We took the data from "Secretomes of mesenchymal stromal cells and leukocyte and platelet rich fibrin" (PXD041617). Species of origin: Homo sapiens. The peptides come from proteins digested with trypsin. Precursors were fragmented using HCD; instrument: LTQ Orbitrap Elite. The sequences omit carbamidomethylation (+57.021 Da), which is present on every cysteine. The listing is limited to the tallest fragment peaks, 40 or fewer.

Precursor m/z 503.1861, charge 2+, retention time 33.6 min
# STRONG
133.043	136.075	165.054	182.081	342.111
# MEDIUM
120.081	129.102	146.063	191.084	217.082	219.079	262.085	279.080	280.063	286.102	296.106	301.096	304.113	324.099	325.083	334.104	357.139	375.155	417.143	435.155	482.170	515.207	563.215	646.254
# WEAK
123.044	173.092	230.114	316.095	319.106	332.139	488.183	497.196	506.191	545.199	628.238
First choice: MSDTAGTCY 0.99
Modified residues: only the fixed ones | Elemental formula: C39H60N10O17S2 | Theoretical neutral mass: 1004.3579 Da | Precursor mass error: -0.3 ppm | Explained intensity: 73% | Backbone bonds with an ion: 7 of 8 | Protein match: Immunoglobulin mu heavy chain (P0DOX6) | Location: 568-576 | Organism: Homo sapiens | Termini: one end was not made by the enzyme | Order not fixed by the main ion series: M1-S2
Marked peaks: 182.081 (y1) | 342.111 (y2) | 219.079 (b2) | 334.104 (b3) | 435.155 (b4) | 506.191 (b5) | 563.215 (b6) | 324.099 (y2-H2O) | 482.170 (y4-H2O) | 316.095 (b3-H2O) | 417.143 (b4-H2O) | 488.183 (b5-H2O) | 545.199 (b6-H2O) | 646.254 (b7-H2O) | 191.084 (a2) | 173.092 (int TA) | 217.082 (int DT) | 230.114 (int TAG) | 262.085 (int TC) | 286.102 (int SDT-H2O) | 301.096 (int GTC-H2O) | 304.113 (int SDT) | 319.106 (int GTC) | 133.043 (Imm-C(cam)) | 136.075 (Imm-Y)